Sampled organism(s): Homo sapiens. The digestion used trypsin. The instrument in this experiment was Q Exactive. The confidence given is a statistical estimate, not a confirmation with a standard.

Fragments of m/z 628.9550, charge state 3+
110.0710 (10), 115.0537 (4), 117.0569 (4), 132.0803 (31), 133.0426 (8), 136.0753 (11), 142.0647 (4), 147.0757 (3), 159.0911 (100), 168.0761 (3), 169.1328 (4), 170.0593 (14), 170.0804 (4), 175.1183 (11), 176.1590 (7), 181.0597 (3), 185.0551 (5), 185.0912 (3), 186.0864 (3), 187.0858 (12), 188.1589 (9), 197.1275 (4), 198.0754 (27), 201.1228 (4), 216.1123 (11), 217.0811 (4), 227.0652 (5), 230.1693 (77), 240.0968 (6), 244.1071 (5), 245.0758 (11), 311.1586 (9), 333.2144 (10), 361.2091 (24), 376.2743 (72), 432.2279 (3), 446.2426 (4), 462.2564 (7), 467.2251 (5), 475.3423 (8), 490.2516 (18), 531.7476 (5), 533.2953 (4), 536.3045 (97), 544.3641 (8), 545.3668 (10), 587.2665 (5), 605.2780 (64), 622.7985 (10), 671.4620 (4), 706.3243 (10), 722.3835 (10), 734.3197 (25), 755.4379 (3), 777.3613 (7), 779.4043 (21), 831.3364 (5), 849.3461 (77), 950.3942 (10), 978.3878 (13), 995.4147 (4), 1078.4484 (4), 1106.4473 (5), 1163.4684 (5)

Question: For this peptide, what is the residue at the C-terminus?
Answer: It is lysine (K).

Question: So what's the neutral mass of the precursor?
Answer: By the relation M = (m/z − 1.00728) × 3, M is 1883.843 Da.

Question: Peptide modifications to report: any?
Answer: Yes. What should be reported: a TMT 6/10/11-plex tag on the N-terminus, carbamidomethylation on C10 and a TMT 6/10/11-plex tag on K11.

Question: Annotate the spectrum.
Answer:
mz,ion
376.27,y1
536.30,y2
722.38,y3
779.40,y4
361.21,b1
490.25,b2
605.28,b3
734.32,b4
849.35,b5
978.39,b6
1106.45,b7
1163.47,b8
587.27,b3-H2O
831.34,b5-H2O
333.21,a1
462.26,a2
706.32,a4
950.39,a6
1078.45,a7
186.09,int(QG)
216.11,int(GW-CO)
217.08,int(ED-CO)
227.07,int(ED-H2O)
244.11,int(GW)
245.08,int(ED)
133.04,immonium C(cam)
159.09,immonium W
230.17,tag ion

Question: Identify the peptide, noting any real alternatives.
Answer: (tmt)-MEDEDEQGWC(cam)K(tmt) - 0.99

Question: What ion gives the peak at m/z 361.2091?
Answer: m/z 361.2091 is due to b1, that is, the first residue (M), charge 1+.

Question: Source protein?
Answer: Protein kinase C and casein kinase substrate in neurons protein 2 (PACSIN2, Q9UNF0), residues 456 to 466.

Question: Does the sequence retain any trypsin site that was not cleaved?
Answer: The peptide contains none.